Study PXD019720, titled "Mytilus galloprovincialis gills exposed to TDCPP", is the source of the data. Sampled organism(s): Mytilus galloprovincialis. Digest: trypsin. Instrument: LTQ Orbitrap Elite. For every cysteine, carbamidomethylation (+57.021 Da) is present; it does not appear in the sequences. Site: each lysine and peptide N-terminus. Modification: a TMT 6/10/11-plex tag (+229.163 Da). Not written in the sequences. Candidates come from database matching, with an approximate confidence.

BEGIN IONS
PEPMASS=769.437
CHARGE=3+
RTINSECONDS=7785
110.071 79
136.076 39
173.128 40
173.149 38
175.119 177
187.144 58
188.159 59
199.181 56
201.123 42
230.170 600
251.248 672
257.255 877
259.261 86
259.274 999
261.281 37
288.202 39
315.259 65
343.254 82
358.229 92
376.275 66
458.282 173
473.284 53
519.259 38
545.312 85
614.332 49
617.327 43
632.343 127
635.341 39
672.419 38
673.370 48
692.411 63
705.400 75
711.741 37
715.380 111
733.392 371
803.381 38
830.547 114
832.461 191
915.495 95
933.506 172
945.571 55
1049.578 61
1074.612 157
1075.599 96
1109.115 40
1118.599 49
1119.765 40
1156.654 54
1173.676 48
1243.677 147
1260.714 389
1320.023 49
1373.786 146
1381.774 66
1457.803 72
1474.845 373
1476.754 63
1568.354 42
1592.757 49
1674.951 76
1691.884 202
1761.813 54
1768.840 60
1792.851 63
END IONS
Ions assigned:
internal-TV-CO: 173.13
y1: 175.12
internal-TV: 201.12
tag ion: 230.17
y2: 288.20
a1: 315.26
b1: 343.25
b2: 458.28
y4: 473.28
b3: 545.31
b4-H2O: 614.33
b4: 632.34
a5: 705.40
b5-H2O: 715.38
b5: 733.39
y5: 830.55
b6: 832.46
b7-H2O: 915.50
b7: 933.51
y6: 945.57
y7: 1074.61
y8-NH3: 1156.65
y8: 1173.68
y9-NH3: 1243.68
y9: 1260.71
y10: 1373.79
y11-NH3: 1457.80
y11: 1474.85
b12: 1476.75
y13: 1674.95
Ranking:
* IDSSTVTLSVEDKNALR (0.99)
Modifications: only the fixed ones | Monoisotopic mass: 2305.2895 Da | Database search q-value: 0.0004 | Source protein: SCO-spondin (MGAL_10B040589, A0A8B6DPQ0) | Location: 1970-1986 | Species: Mytilus galloprovincialis | Measured neutral mass: 2305.289 Da